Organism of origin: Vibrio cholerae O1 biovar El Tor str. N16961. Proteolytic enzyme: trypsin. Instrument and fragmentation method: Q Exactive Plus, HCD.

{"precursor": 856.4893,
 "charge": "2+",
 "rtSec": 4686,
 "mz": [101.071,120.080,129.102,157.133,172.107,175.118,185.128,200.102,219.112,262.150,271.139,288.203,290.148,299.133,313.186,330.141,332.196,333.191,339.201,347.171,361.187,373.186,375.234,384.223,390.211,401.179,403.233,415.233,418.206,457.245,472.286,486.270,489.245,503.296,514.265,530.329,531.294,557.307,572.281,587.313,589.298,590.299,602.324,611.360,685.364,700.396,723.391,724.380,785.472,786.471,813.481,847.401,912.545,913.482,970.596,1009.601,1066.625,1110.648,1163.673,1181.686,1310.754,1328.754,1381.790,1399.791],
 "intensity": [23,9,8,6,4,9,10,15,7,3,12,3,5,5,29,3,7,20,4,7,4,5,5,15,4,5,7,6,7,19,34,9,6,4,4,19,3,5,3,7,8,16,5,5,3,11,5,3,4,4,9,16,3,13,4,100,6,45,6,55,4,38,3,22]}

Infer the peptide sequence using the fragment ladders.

The precursor has m/z 856.4893 and charge 2+, which gives a neutral mass of 1710.964 Da.

The y ladder begins at 19.018 (water plus a proton) and is read from the C-terminus:
y1 175.118: +156.100 = R
y2 288.203: +113.085 = L/I
y4 472.286: +184.083 = possibly P + S (order not shown)
y5 587.313: +115.027 = D
y6 700.396: +113.083 = L/I
y7 813.481: +113.085 = L/I
y8 912.545: +99.064 = V
y9 1009.601: +97.056 = P
y10 1110.648: +101.047 = T
y11 1181.686: +71.038 = A
y12 1328.754: +147.068 = F
y13 1399.791: +71.037 = A
Step from the last y ion to MH+: 312.18 = unidentified residues

The b series is read from the N-terminus and starts from a proton (1.007):
b2 185.128: +184.121 = possibly A + L/I (order not shown)
b3 313.186: +128.058 = Q
b4 384.223: +71.037 = A
b5 531.294: +147.071 = F
b6 602.324: +71.030 = A

So far the sequence reads (184.121 Da)QAFATPVLLD(184.083 Da)LR, with masses in place of the unread parts. L stands for leucine or isoleucine, which have the same mass.

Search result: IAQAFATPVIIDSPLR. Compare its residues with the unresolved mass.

184.121 = IA (calculated 184.121)
184.083 = SP (calculated 184.085)
Peptide mass: 1710.967 Da (calculated).

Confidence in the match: near certain
Fragment ions: 101.071 immonium Q; 120.080 immonium F; 157.133 a2; 172.107 int AQ-CO; 175.118 y1; 185.128 b2; 200.102 int AQ; 219.112 int AF; 271.139 int AQA; 288.203 y2; 290.148 int AFA; 313.186 b3; 347.171 int QAF; 384.223 b4; 418.206 int AQAF; 472.286 y4; 503.296 a5; 514.265 b5-NH3; 531.294 b5; 587.313 y5; 602.324 b6; 685.364 b7-H2O; 700.396 y6; 813.481 y7; 912.545 y8; 1009.601 y9; 1110.648 y10; 1163.673 y11-H2O; 1181.686 y11; 1310.754 y12-H2O; 1328.754 y12; 1381.790 y13-H2O; 1399.791 y13